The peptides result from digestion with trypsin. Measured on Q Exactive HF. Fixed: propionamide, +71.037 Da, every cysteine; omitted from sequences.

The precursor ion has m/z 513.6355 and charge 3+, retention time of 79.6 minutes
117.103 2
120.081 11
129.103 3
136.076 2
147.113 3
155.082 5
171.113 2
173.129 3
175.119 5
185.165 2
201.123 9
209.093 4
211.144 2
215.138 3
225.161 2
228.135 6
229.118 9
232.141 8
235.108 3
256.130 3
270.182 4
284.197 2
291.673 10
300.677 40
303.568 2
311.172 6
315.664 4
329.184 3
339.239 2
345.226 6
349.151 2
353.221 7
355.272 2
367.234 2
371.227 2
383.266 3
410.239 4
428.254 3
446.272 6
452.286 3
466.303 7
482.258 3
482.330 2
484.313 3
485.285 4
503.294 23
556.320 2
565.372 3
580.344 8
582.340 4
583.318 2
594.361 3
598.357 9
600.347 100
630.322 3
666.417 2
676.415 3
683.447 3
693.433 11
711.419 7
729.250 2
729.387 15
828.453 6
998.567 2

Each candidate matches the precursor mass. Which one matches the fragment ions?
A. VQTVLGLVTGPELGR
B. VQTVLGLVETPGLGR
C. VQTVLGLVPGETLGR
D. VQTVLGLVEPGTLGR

Which one? D, VQTVLGLVEPGTLGR. Matches (b and y ions) = 11 for A, 13 for B, 12 for C and 15 for D.

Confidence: very strong, 99%
Fragment ions:
mz,ion
155.082,int(PG)
171.113,int(LG)
173.129,int(TV-28)
175.119,y1
201.123,int(TV)
215.138,int(TL)
228.135,b2
229.118,int(VE)
232.141,y2
256.130,int(PGT)
270.182,int(VLG)
284.197,int(LGL)
291.673,y6-18^2
300.677,y6^2
311.172,b3-18
329.184,b3
345.226,y3
371.227,int(TVLG)
383.266,int(VLGL)
410.239,b4-18
428.254,b4
446.272,y4
485.285,y5-18
503.294,y5
556.320,y11^2
580.344,b6-18
582.340,y6-18
583.318,y6-17
598.357,b6
600.347,y6
693.433,b7-18
711.419,y14-18^2
729.387,y7
828.453,y8
998.567,y10